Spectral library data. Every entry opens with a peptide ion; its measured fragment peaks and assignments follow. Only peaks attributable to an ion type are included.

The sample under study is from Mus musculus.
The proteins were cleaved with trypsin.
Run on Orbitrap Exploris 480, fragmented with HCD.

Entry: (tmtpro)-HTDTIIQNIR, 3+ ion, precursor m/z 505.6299
158.093 | 7 [y1-NH3]
175.120 | 30 [y1]
189.088 | 5 [internal-TD-CO]
200.141 | 6 [internal-NI-CO]
217.083 | 9 [internal-TD]
221.641 | 29 [b1 2+]
228.136 | 4 [internal-NI]
242.152 | 7 [internal-IQ]
243.110 | 5 [internal-QN]
263.160 | 11 [b2-H2O 2+]
271.178 | 5 [y2-NH3]
272.166 | 12 [b2 2+]
288.205 | 9 [y2]
300.121 | 6 [internal-TDT-H2O]
305.216 | 13 [whole tag]
318.132 | 4 [internal-TDT]
320.674 | 23 [b3-H2O 2+]
329.680 | 60 [b3 2+]
356.195 | 10 [internal-IQN]
371.199 | 49 [b4-H2O 2+]
380.204 | 20 [b4 2+]
385.222 | 11 [y3-NH3]
402.249 | 16 [y3]
414.281 | 14 [a1]
427.742 | 4 [b5-H2O 2+]
436.746 | 3 [b5 2+]
442.276 | 41 [b1]
512.297 | 9 [y4-H2O]
513.281 | 13 [y4-NH3]
530.308 | 56 [y4]
543.325 | 4 [b2]
626.367 | 5 [y5-NH3]
643.392 | 100 [y5]
658.353 | 17 [b3]
741.390 | 11 [b4-H2O]
756.477 | 28 [y6]
759.401 | 13 [b4]
857.526 | 31 [y7]
872.487 | 3 [b5]
972.553 | 15 [y8]
1073.601 | 10 [y9]
Confidence: near certain

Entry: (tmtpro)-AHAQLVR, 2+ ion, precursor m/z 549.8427
158.093 | 13 [y1-NH3]
175.120 | 100 [y1]
257.161 | 25 [y2-NH3]
274.189 | 7 [y2]
305.216 | 10 [whole tag]
337.164 | 9 [internal-HAQ]
356.709 | 80 [b4 2+]
376.253 | 19 [b1]
387.273 | 7 [y3]
413.252 | 23 [b5 2+]
450.249 | 7 [internal-HAQL]
485.319 | 6 [a2]
513.314 | 24 [b2]
515.330 | 6 [y4]
584.352 | 22 [b3]
586.371 | 19 [y5]
706.401 | 8 [y6-NH3]
712.410 | 23 [b4]
723.428 | 21 [y6]
797.500 | 8 [a5]
825.494 | 17 [b5]
Confidence: near certain

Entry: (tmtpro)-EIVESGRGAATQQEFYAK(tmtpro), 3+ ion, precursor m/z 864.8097
136.076 | 25 [imm. Y]
305.216 | 42 [whole tag]
406.265 | 14 [a1]
434.260 | 81 [b1]
451.323 | 100 [y1]
519.351 | 14 [a2]
522.361 | 74 [y2]
547.344 | 42 [b2]
558.309 | 16 [b8-NH3 2+]
646.414 | 45 [b3]
685.424 | 63 [y3]
775.456 | 34 [b4]
816.444 | 13 [b13 2+]
832.494 | 43 [y4]
837.450 | 17 [y12 2+]
862.488 | 16 [b5]
880.965 | 32 [b14 2+]
881.468 | 47 [b14 2+ 13C]
909.483 | 15 [y14 2+]
909.982 | 25 [y14 2+ 13C]
954.501 | 15 [b15 2+]
955.001 | 23 [b15 2+ 13C]
1075.615 | 12 [b7]
1890.959 | 13 [b15-NH3]
Confidence: near certain

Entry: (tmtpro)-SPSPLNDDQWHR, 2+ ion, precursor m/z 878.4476
158.093 | 6 [y1-NH3]
159.093 | 6 [imm. W]
175.120 | 43 [y1]
295.153 | 10 [y2-NH3]
305.216 | 25 [whole tag]
312.180 | 6 [y2]
364.253 | 20 [a1]
392.249 | 70 [b1]
461.307 | 5 [a2]
481.234 | 5 [y3-NH3]
498.260 | 11 [y3]
548.340 | 5 [a3]
576.336 | 19 [b3]
590.783 | 5 [y9 2+]
591.282 | 5 [y9 2+ 13C]
608.309 | 5 [y4-H2O]
609.293 | 6 [y4-NH3]
626.320 | 100 [y4]
724.322 | 7 [y5-NH3]
741.348 | 64 [y5]
856.375 | 6 [y6]
869.442 | 5 [prec-H2O 2+]
869.937 | 13 [prec-NH3 2+]
900.517 | 5 [b6]
953.391 | 7 [y7-NH3]
970.421 | 7 [y7]
1015.544 | 9 [b7]
1130.574 | 12 [b8]
1163.532 | 9 [y9-NH3]
1180.557 | 28 [y9]
1258.628 | 7 [b9]
1267.590 | 5 [y10]
1346.637 | 5 [y11-H2O]
1347.619 | 9 [y11-NH3]
1364.644 | 68 [y11]
Confidence: near certain